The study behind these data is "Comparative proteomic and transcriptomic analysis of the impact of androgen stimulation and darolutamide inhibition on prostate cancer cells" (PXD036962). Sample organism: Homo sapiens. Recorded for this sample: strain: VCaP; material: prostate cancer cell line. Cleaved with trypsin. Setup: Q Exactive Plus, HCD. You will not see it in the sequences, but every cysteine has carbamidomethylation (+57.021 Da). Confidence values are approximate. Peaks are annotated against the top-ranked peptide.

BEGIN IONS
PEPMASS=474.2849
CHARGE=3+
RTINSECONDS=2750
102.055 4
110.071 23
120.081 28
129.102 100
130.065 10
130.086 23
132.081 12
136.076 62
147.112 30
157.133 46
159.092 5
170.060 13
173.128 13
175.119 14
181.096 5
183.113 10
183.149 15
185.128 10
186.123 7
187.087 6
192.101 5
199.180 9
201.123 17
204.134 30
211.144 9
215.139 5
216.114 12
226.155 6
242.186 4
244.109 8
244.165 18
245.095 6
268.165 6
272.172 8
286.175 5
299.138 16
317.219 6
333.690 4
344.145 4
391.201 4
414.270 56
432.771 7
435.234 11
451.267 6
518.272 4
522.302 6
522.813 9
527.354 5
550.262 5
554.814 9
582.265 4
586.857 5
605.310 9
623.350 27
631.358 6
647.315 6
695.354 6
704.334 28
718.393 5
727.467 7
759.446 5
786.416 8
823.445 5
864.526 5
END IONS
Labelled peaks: 147.112 -> y(1) +K, 204.134 -> y(2) +G, 317.219 -> y(3) +L, 414.270 -> y(4) +P, 527.354 -> y(5) +I, 727.467 -> y(7) +SL, 864.526 -> y(8) +H, 432.771 -> y(8)++, 554.814 -> y(10)++ +PM[Oxidation], 185.128 -> b(2) +AL, 391.201 -> b(7)++, 129.102 -> y(1)-H2O, 130.086 -> y(1)-NH3, 186.123 -> y(2)-H2O, 522.813 -> y(10)-CH4SO++, 157.133 -> a(2), 268.165 -> int(PLG), 451.267 -> int(HSLI), 695.354 -> int(PM[Oxidation]HSLI), 110.071 -> immonium H
Call: ALKPM[Oxidation]HSLIPLGK
Match probability: 0.99
PTMs: oxidation on M5
Mass error: +4.0 ppm
Intensity explained: 46%
Backbone bonds with an ion: 10 of 12
Source protein: Lipopolysaccharide-responsive and beige-like anchor protein (LRBA, P50851)
Order taken from the database: A1-L2, P4-M5